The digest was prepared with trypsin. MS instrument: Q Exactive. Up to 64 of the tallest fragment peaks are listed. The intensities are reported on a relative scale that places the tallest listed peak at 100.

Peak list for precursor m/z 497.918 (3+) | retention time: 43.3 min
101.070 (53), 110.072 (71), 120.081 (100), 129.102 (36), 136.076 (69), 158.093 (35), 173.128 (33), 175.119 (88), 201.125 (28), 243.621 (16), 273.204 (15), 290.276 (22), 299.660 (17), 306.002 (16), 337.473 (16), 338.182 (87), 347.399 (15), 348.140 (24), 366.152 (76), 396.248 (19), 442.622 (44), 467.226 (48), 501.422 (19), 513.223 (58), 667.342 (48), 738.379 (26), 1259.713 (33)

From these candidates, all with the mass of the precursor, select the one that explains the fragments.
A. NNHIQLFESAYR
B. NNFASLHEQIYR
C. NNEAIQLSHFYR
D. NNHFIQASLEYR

The answer is NNHFIQASLEYR, option D.

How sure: 99%
Peak identities: 175.12 y1, 338.18 y2, 467.23 y3, 667.34 y5, 738.38 y6, 366.15 b3, 513.22 b4, 158.09 y1-NH3, 348.14 b3-H2O, 173.13 internal-SL-CO, 201.13 internal-SL, 101.07 Q immonium, 110.07 H immonium, 120.08 F immonium, 136.08 Y immonium